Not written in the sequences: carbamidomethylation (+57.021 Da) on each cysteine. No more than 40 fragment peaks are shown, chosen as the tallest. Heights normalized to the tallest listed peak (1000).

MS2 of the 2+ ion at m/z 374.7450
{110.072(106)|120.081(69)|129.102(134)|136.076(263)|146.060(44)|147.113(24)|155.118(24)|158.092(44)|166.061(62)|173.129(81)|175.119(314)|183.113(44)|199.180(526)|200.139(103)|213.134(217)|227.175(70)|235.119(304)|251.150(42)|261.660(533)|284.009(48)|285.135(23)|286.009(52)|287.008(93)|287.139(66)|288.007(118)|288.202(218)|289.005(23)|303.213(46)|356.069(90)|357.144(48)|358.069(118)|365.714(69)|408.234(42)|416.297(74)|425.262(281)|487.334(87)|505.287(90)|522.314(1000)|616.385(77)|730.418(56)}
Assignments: 175.119 is y1, 288.202 is y2, 425.262 is y3, 522.314 is y4, 261.660 is y4²⁺, 227.175 is b2, 158.092 is y1-NH3, 408.234 is y3-NH3, 505.287 is y4-NH3, 199.180 is a2, 235.119 is PH internal, 251.150 is HI internal, 110.072 is imm(H)
Top candidate: LLPHIR [less likely] / LIPHIR [less likely] / ILPHLR [less likely]
Neutral mass: 747.475 Da

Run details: Sample origin: Homo sapiens. Method used for fragmentation: HCD.